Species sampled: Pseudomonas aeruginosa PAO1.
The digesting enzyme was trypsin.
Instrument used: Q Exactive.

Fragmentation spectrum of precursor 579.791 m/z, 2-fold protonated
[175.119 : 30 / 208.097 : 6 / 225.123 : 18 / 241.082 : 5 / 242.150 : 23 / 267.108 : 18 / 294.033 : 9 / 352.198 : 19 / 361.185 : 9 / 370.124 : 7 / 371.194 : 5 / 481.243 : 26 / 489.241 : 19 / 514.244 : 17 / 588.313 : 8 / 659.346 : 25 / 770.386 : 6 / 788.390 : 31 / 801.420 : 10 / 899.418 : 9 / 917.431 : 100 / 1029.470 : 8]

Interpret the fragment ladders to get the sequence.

Neutral precursor mass: 1157.567 Da, from m/z 579.791 at charge 2+.

y fragments, read from the C-terminus, starting with one water and one proton (19.018):
y1 175.119: +156.101 = R
y(n) 361.185: +186.066 = a gap, perhaps W, or A + D, or E + G
y(n) 489.241: +128.056 = Q
y(n) 588.313: +99.072 = V
y(n) 659.346: +71.033 = A
y(n) 788.390: +129.044 = E
y(n) 917.431: +129.041 = E
End of the y ladder to MH+: 241.14 = a gap, perhaps L/I + Q

Reading the b ions from the N-terminus, with a proton (1.007) as the start:
b2 242.150: +241.143 = a gap, perhaps L/I + Q
b3 371.194: +129.044 = E

Sequence with mass gaps: <241.143>EEAVQ<186.066>R.

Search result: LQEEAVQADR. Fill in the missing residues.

241.143: LQ, 241.143 by calculation
186.066: AD, 186.064 by calculation
Its calculated mass is 1157.568 Da, and the precursor gives 1157.567.

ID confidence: secure, 99%
Fragment assignments:
- 175.119: y1
- 361.185: y3
- 489.241: y4
- 588.313: y5
- 659.346: y6
- 788.390: y7
- 917.431: y8
- 242.150: b2
- 371.194: b3
- 770.386: y7-H2O
- 899.418: y8-H2O
- 514.244: y9-H2O++
- 225.123: b2-NH3